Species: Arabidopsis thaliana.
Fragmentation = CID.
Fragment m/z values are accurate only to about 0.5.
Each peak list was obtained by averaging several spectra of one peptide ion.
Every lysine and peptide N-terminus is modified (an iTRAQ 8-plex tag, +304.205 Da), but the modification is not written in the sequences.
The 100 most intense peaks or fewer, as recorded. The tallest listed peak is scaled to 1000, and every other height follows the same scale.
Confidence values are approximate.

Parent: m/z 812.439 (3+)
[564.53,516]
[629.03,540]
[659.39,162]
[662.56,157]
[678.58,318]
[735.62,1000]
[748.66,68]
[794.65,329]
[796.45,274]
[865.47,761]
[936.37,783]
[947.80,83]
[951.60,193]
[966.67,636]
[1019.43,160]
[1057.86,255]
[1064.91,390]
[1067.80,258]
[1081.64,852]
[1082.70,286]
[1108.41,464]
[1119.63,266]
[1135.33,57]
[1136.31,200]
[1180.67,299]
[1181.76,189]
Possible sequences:
#1 GPAFGMPGVHVDGMDVLK [0.90]
Modified residues: only the fixed ones | Cleavages seen: 6 of 17
Fragment matches: 735.62 b12^2, 1081.64 y7, 936.37 b16^2, 865.47 b6, 966.67 y6, 564.53 y2, 1180.67 y8, 1082.70 y7 iso1, 1181.76 y8 iso1, 659.39 y9^2 or b4-H2O, 1019.43 b8